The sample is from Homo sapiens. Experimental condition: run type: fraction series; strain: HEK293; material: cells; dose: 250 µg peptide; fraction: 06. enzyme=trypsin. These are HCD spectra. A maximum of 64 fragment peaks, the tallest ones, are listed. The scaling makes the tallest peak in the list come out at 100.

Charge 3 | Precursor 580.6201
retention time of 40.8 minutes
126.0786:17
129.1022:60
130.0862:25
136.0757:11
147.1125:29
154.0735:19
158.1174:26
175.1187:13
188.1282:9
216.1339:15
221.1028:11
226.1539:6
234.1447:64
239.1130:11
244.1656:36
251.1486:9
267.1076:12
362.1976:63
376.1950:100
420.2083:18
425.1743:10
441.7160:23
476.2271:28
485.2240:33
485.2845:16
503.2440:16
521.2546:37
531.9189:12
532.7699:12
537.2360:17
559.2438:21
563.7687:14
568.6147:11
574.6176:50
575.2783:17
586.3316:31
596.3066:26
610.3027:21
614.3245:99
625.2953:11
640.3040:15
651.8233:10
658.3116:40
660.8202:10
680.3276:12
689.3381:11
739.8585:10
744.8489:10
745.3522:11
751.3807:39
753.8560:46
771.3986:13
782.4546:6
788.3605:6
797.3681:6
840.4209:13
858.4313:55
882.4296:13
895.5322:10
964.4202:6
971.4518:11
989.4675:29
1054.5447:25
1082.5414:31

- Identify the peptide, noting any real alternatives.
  {"RSLQEHMSIHTGESK": "99%"}

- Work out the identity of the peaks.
  y1 +K 147.1125; y2 +S 234.1447; y4 +GE 420.2083; y5 +T 521.2546; y6 +H 658.3116; y7 +I 771.3986; y8 +S 858.4313; y9 +M 989.4675; y10(2+) +H 563.7687; b4 485.2845; b5 +E 614.3245; b6 +H 751.3807; b6(2+) 376.1950; b7 +M 882.4296; b7(2+) 441.7160; b9 +SI 1082.5414; b10(2+) +H 610.3027; b11(2+) +T 660.8202; b12(2+) +G 689.3381; b13(2+) +E 753.8560; b14(2+) +S 797.3681; y1-H2O 129.1022; y1-NH3 130.0862; y2-H2O 216.1339; y5-H2O 503.2440; y6-H2O 640.3040; y8-H2O 840.4209; y9-H2O 971.4518; y13-H2O(2+) 739.8585; b5-H2O 596.3066; b8-H2O(2+) 476.2271; b9-H2O(2+) 532.7699; b11-H2O(2+) 651.8233; b12-H2O(2+) 680.3276; b13-H2O(2+) 744.8489; b13-NH3(2+) 745.3522; b14-H2O(2+) 788.3605; a5 586.3316; a9 1054.5447; precursor-H2O(3+) 574.6176; int HT-H2O 221.1028; int HT 239.1130; int IH 251.1486; int EH 267.1076; int HTGE 425.1743

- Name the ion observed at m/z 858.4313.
  m/z 858.4313 = y8; the last 8 residues (SIHTGESK), charge 1+.

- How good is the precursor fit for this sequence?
  The calculated m/z comes out at 580.6213, for an error of -2.1 ppm.